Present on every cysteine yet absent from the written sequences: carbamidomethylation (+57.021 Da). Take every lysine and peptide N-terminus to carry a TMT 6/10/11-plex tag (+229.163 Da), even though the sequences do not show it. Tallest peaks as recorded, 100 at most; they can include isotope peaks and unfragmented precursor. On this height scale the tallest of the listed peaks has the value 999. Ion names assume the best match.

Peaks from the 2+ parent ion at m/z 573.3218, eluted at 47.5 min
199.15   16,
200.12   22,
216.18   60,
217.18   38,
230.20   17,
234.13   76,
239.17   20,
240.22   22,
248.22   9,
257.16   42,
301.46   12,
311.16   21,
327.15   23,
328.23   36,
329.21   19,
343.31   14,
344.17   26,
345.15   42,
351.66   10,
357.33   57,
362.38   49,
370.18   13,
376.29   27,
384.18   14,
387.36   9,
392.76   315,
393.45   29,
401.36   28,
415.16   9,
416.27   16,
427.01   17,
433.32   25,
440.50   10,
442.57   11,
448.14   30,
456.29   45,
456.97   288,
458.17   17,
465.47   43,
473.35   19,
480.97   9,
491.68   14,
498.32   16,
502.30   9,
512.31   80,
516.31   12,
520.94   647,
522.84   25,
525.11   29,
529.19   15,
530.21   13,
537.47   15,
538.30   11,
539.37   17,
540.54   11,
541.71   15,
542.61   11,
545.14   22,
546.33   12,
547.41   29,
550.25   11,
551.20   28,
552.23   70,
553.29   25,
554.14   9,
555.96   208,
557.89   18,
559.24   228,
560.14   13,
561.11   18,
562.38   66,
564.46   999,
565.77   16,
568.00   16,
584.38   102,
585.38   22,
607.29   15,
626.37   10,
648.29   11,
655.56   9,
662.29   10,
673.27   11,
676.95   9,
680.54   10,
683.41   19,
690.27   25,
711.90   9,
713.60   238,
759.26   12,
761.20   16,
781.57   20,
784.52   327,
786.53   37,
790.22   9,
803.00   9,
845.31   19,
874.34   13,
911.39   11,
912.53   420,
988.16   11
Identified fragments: precursor-H2O^2+ (564.46), b6 (912.53), b5 (784.52), b4 (713.60), b3 (584.38), y2 (234.13), y5 (562.38), y2-H2O (216.18), y3 (362.38), b2 (456.29), y3-NH3 (345.15), y7-NH3 (786.53), y3-H2O (344.17), y4 (433.32), y6 (690.27), b3 iso1 (585.38)
Best match: LLQEAQQS - secure
Formula: C46[13C]4H85N12[15N]O17
Calculated mass: 1144.6291 Da
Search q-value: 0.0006
Protein: m7GpppX diphosphatase (DCPS, Q96C86)
Neutral mass: 1144.629 Da

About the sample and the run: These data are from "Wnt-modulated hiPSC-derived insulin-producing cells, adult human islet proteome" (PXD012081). In terms of species, the sample is from Homo sapiens. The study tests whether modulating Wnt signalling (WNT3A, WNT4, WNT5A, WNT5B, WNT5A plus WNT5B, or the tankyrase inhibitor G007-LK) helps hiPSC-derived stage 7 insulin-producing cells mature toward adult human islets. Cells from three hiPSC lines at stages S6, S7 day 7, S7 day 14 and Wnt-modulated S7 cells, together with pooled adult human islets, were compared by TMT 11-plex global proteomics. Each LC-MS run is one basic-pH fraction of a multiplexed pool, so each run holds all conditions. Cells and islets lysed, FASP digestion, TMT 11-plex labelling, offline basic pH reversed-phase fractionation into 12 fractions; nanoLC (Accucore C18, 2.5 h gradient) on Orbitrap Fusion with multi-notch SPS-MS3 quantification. Experimental condition: run type: fraction series; material: hiPSC-derived pancreatic endocrine cells and adult pancreatic islets (mixed in TMT pool); extract: basic pH reversed-phase peptide fraction. The digestion used trypsin. Tandem mass spectra were obtained on Orbitrap Fusion by means of CID fragmentation. Low-resolution MS/MS; allow 0.5 m/z on fragment masses.